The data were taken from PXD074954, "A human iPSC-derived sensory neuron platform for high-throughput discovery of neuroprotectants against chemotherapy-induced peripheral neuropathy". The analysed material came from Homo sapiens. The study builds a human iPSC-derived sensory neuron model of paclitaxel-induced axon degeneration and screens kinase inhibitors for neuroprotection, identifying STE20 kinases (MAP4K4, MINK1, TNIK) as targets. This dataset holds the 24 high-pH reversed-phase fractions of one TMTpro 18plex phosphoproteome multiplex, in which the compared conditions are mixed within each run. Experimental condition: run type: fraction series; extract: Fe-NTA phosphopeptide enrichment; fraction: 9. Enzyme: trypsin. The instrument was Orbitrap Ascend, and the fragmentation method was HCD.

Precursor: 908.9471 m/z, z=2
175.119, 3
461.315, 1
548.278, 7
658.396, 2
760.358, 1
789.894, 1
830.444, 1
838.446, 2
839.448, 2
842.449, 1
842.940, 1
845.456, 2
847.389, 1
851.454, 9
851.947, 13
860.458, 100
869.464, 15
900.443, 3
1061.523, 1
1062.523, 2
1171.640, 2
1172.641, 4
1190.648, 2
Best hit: [+304.2071]-RQS[+79.9663]LTSPDSQSAR (near certain, 98%)
Calculated mass: 1815.8801 Da; Mass error: -0.2 ppm; Explained intensity: 19%; Bonds covered: 7 of 12; Species: Homo sapiens; Observed mass: 1815.880 Da
Explained peaks:
y1 175.119
y5 548.278
y7 760.358
y8 847.389
y10 1061.523
b1 461.315
b4 869.464
b3-H3PO4 658.396
b8-H3PO4 1171.640